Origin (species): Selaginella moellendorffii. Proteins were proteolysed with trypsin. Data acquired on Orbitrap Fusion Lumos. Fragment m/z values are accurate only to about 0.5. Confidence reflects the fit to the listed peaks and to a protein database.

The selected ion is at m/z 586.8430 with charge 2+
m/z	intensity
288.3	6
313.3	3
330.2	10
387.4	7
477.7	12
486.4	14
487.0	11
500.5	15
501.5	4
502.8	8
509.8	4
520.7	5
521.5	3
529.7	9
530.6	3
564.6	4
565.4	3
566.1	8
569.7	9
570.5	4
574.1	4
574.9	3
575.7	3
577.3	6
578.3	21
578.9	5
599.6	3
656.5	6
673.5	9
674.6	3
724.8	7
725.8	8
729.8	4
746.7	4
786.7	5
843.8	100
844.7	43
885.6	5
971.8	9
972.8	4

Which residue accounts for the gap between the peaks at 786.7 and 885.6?
A difference of 98.9 is observed; it matches valine (V), residue mass 99.1.

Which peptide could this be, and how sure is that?
SNQPFVLVLR
ID confidence: 0.99

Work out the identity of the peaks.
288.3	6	y2
313.3	3	b3-NH3
330.2	10	b3
387.4	7	y3
477.7	12	unknown
486.4	14	y8²⁺
487.0	11	unknown
500.5	15	y4
501.5	4	y4 isotope
502.8	8	unknown
509.8	4	unknown
520.7	5	unknown
521.5	3	unknown
529.7	9	unknown
530.6	3	unknown
564.6	4	unknown
565.4	3	unknown
566.1	8	unknown
569.7	9	unknown
570.5	4	unknown
574.1	4	unknown
574.9	3	unknown
575.7	3	unknown
577.3	6	unknown
578.3	21	precursor-H2O²⁺
578.9	5	unknown
599.6	3	y5
656.5	6	b6-NH3
673.5	9	b6
674.6	3	b6 isotope
724.8	7	unknown
725.8	8	unknown
729.8	4	unknown
746.7	4	y6
786.7	5	b7
843.8	100	y7
844.7	43	y7 isotope
885.6	5	b8
971.8	9	y8
972.8	4	y8 isotope

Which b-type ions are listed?
b3, b6, b7 and b8.